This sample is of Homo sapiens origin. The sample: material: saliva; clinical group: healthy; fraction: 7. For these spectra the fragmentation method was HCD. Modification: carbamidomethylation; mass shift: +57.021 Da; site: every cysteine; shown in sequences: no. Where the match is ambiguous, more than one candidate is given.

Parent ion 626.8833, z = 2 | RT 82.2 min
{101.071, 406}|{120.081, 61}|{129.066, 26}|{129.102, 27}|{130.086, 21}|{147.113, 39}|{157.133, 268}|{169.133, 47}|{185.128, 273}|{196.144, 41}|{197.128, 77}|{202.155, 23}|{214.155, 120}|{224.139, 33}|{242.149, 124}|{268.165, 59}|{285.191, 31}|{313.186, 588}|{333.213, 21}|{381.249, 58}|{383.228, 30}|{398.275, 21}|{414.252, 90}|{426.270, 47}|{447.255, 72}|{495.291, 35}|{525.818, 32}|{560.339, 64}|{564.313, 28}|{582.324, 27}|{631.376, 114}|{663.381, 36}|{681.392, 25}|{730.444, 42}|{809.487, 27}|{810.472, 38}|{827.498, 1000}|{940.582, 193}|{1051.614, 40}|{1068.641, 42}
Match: ALQLPVALNSVK
Estimated probability: 99%
Modifications: none
Theoretical neutral mass: 1251.7551 Da
Mass error: -2.4 ppm
Backbone bonds with an ion: 9 of 11
Observed mass: 1251.752 Da
Order not fixed by the main ion series: A1-L2, S10-V11
Peaks accounted for: Q immonium = 101.07, y1-H2O = 129.10, y1-NH3 = 130.09, y1 = 147.11, a2 = 157.13, int(PV-CO) = 169.13, b2 = 185.13, int(PV) = 197.13, int(LQ-CO) = 214.16, int(LQ) = 242.15, int(PVA) = 268.17, a3 = 285.19, b3 = 313.19, y3 = 333.21, int(LPVA) = 381.25, a4 = 398.28, y8²⁺ = 414.25, b4 = 426.27, y4 = 447.26, int(PVALN) = 495.29, y10-H2O²⁺ = 525.82, y5 = 560.34, int(PVALNS) = 582.32, y6 = 631.38, y7 = 730.44, y8-H2O = 809.49, y8-NH3 = 810.47, y8 = 827.50, y9 = 940.58, y10-NH3 = 1051.61, y10 = 1068.64